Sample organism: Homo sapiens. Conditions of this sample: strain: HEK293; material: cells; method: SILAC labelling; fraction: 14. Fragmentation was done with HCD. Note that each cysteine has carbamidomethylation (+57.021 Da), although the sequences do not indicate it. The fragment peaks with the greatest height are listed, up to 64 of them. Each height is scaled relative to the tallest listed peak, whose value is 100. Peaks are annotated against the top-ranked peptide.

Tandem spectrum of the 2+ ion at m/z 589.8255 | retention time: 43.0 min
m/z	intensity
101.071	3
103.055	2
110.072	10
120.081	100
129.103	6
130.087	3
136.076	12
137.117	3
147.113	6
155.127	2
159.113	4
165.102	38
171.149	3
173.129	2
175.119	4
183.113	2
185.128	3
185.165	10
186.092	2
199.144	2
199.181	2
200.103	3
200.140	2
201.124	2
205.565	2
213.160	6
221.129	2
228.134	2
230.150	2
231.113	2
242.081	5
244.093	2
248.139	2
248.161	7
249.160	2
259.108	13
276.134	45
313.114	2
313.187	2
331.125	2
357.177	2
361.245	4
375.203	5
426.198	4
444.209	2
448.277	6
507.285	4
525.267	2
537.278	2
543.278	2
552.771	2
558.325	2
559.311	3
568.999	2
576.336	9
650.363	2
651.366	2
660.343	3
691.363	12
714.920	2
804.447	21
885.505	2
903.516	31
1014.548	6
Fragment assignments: 147.113 [y1], 248.161 [y2], 361.245 [y3], 448.277 [y4], 576.336 [y5], 691.363 [y6], 804.447 [y7], 903.516 [y8], 276.134 [b2], 375.203 [b3], 129.103 [y1-H2O], 130.087 [y1-NH3], 230.150 [y2-H2O], 558.325 [y5-H2O], 559.311 [y5-NH3], 885.505 [y8-H2O], 1014.548 [y9-NH3], 507.285 [y9-H2O^2], 259.108 [b2-NH3], 248.139 [a2], 173.129 [int. SL-CO], 183.113 [int. SL-H2O], 185.165 [int. VL-CO], 200.140 [int. QV-CO], 201.124 [int. SL], 213.160 [int. VL], 228.134 [int. QV], 244.093 [int. DQ], 313.114 [int. DQS-H2O], 331.125 [int. DQS], 357.177 [int. LDQ], 444.209 [int. LDQS], 101.071 [immonium Q], 120.081 [immonium F]
Call: FQVLDQSLTK, very strong, 99%
Modified residues: none
Molecular formula: C53H87N13O17
Monoisotopic mass: 1177.6343 Da
Mass error: +1.8 ppm
Bonds covered: 8 of 9
From protein: HAUS augmin-like complex subunit 6 (HAUS6, Q7Z4H7)
Species: Homo sapiens
Order not fixed by the main ion series: F1-Q2